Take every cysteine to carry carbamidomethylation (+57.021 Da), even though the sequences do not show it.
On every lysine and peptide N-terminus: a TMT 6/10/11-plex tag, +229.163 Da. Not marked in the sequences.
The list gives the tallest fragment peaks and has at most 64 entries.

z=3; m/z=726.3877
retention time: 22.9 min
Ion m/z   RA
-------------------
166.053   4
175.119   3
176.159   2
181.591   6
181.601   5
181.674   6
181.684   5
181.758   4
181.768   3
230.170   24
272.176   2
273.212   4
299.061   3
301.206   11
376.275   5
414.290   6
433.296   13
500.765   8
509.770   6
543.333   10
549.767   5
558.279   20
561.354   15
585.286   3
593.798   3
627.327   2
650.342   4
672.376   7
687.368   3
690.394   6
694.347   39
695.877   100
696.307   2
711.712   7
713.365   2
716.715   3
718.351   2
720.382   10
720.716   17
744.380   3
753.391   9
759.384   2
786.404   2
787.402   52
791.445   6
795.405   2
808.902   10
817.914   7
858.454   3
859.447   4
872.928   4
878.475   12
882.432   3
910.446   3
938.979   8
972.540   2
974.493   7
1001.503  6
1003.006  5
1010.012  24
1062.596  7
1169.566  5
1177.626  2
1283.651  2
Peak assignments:
  230.170 whole tag
  273.212 a1
  301.206 b1
  376.275 y1
  414.290 b2
  433.296 y2
  500.765 b7++
  543.333 b3
  549.767 b8-NH3++
  558.279 b8++
  561.354 y3
  585.286 b9-NH3++
  593.798 b9++
  650.342 b10++
  672.376 b4
  687.368 y11-NH3++
  690.394 y4
  695.877 y11++
  720.382 p-H2O+++
  720.716 p-NH3+++
  744.380 b12++
  753.391 y12++
  787.402 b5
  791.445 y5
  808.902 b13++
  817.914 y13++
  872.928 b14++
  878.475 y6
  882.432 y14++
  938.979 y15++
  1062.596 y8
  1169.566 b9-NH3
  1177.626 y9
What it could be:
  ALEEDGRDAISTEQGK: 99%
PTMs: only the fixed ones
Chemical formula: C85[13C]8H155N23[15N]2O34
Monoisotopic mass: 2176.1377 Da
Matched intensity: 71%
Bond coverage: 14 of 15
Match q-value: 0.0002
Species: Oceanidesulfovibrio marinus
Neutral mass: 2176.141 Da

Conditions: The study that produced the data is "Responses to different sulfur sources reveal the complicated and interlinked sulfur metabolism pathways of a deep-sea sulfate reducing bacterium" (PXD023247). The material is from Oceanidesulfovibrio marinus. Sample details: run type: fraction series; strain: CS1; material: cells. Proteolysis: trypsin. Tandem mass spectra were obtained on Q Exactive Plus by means of HCD fragmentation.